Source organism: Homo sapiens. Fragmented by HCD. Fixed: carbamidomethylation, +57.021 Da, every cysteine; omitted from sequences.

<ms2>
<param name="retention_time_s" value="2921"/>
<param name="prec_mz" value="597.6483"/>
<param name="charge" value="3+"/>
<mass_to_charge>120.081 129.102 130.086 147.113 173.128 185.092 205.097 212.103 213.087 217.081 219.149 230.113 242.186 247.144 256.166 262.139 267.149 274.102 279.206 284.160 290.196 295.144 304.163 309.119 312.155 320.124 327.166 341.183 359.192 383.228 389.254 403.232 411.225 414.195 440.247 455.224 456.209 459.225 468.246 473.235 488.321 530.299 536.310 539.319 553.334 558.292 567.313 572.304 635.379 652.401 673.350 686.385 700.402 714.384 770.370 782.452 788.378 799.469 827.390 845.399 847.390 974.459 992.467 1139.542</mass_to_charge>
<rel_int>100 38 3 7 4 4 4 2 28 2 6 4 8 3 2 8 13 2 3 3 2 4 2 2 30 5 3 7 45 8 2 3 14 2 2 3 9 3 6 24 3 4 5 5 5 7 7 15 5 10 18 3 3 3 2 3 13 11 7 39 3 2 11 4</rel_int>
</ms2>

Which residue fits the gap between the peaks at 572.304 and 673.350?
The spacing comes out at 101.046. That corresponds to threonine (T), residue mass 101.048.

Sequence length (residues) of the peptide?
Its length is 16 residues.

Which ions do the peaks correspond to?
- y1 +K, 147.113
- y2 +D, 262.139
- y3 +P, 359.192
- y4 +N, 473.235
- y5 +V, 572.304
- y6 +T, 673.350
- y7 +D, 788.378
- y8 +G, 845.399
- y9 +F, 992.467
- y10 +F, 1139.542
- b2 +LK, 242.186
- b5 +PDV, 553.334
- b6 +V, 652.401
- b7 +F, 799.469
- y1-H2O, 129.102
- y1-NH3, 130.086
- y3-H2O, 341.183
- y4-H2O, 455.224
- y4-NH3, 456.209
- y7-H2O, 770.370
- y8-H2O, 827.390
- y8-H2O++, 414.195
- y9-H2O, 974.459
- b5-NH3, 536.310
- b6-NH3, 635.379
- int(PD-CO), 185.092
- int(FG), 205.097
- int(NP), 212.103
- int(PD), 213.087
- int(DT), 217.081
- int(VF-CO), 219.149
- int(VF), 247.144
- int(FF-CO), 267.149
- int(GDT), 274.102
- int(FF), 295.144
- int(PDV), 312.155
- int(FGD), 320.124
- int(PDVV), 411.225
- int(KPDV), 440.247
- int(PDVVF), 558.292
- imm(F), 120.081

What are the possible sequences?
LKPDVVFFGDTVNPDK
Chance of being right: 0.99
Other candidates: none in contention

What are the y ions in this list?
y1, y2, y3, y4, y5, y6, y7, y8, y9 and y10.

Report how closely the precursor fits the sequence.
Referenced to the computed m/z of 597.6490, the error is -1.1 ppm.

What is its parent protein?
NAD-dependent protein lipoamidase sirtuin-4, mitochondrial (SIRT4, Q9Y6E7), residues 227 to 242.

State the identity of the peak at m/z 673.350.
Identity of m/z 673.350: y6 - the last 6 residues (TVNPDK), charge 1+.